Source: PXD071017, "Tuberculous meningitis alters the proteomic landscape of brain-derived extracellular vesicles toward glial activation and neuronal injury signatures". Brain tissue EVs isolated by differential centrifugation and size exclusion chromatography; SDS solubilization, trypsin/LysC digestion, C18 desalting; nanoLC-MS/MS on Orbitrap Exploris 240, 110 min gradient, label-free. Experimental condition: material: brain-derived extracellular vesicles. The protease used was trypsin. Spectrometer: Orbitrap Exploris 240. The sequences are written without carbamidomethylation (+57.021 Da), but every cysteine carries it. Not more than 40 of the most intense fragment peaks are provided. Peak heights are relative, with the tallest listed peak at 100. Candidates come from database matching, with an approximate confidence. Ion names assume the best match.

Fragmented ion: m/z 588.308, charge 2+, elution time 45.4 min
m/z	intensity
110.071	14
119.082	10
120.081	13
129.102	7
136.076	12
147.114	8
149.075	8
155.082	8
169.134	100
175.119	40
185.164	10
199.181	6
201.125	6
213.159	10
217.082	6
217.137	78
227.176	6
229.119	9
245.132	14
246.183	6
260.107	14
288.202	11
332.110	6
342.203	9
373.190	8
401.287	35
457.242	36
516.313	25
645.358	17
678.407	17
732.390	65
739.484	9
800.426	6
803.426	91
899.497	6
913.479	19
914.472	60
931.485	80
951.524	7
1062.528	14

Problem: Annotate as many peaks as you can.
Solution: 175.119 is y1, 288.202 is y2, 401.287 is y3, 516.313 is y4, 645.358 is y5, 732.390 is y6, 803.426 is y7, 931.485 is y8, 1062.528 is y9, 245.132 is b2, 373.190 is b3, 913.479 is y8-H2O, 457.242 is y8-H2O^2, 217.137 is a2, 199.181 is int LL-CO, 201.125 is int DL-CO, 217.082 is int SE, 227.176 is int LL, 229.119 is int DL, 260.107 is int MQ, 332.110 is int SED, 342.203 is int DLL

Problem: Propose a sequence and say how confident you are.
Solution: LMQASEDLLR
Probability correct: 0.99